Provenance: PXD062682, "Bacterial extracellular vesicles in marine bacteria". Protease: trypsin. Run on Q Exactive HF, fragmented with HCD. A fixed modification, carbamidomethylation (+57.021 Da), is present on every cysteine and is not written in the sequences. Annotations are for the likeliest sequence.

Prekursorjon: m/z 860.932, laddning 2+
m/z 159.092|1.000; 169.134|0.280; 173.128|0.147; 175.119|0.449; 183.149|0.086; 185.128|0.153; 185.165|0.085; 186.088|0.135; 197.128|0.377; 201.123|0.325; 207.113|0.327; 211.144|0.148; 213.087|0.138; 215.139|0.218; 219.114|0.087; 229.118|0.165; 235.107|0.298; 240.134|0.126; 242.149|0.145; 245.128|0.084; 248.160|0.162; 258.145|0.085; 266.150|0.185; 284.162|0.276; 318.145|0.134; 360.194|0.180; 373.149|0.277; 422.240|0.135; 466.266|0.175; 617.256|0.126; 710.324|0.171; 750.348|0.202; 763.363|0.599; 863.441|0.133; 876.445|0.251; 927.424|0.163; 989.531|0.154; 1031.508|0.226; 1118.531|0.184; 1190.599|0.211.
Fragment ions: y3 = 422.240 | y6 = 763.363 | y7 = 876.445 | y8 = 989.531 | b3 = 373.149 | y2-NH3 = 258.145 | int. IM(ox)V = 360.194 | int. PDEFQ = 617.256 | W immonium = 159.092
Best match: ADWIM(ox)VLLPDEFQK
Certainty: 0.90
Formula: C80H121N17O23S | Calculated mass: 1719.8542 Da | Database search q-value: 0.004 | Measured neutral mass: 1719.849 Da